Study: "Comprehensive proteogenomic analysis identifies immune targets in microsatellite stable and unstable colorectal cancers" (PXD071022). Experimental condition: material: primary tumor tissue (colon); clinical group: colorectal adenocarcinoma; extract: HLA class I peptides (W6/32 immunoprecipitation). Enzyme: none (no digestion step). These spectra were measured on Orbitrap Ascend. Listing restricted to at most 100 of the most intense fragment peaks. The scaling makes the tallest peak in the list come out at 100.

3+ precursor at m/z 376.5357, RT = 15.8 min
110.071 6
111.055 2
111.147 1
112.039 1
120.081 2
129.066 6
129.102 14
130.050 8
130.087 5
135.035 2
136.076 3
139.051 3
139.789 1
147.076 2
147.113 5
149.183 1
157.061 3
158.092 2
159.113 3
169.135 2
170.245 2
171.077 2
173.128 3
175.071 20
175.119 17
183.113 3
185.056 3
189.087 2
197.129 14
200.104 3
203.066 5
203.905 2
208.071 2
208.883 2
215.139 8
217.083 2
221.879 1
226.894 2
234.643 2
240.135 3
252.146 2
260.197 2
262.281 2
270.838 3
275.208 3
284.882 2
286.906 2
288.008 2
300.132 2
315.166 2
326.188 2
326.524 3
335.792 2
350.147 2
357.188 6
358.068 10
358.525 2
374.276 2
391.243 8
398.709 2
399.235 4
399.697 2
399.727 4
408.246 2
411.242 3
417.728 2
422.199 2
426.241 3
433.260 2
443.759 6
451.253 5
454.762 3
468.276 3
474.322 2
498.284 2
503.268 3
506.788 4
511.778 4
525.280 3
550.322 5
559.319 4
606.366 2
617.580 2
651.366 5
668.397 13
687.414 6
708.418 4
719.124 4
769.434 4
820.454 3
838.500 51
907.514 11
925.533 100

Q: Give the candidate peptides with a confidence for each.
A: DSSGLTVHRR, confident

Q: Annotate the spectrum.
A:
immonium H: 110.071
y1-NH3: 158.092
a2: 175.071
y1: 175.119
b2-H2O: 185.056
int(LT-H2O): 197.129
b2: 203.066
int(LT): 215.139
y3^2: 234.643
y5-NH3^2: 326.188
y6^2: 391.243
y7-NH3^2: 411.242
y3-NH3: 451.253
y3: 468.276
y9^2: 506.788
y4-NH3: 550.322
y5-NH3: 651.366
y5: 668.397
y7: 838.500
y8: 925.533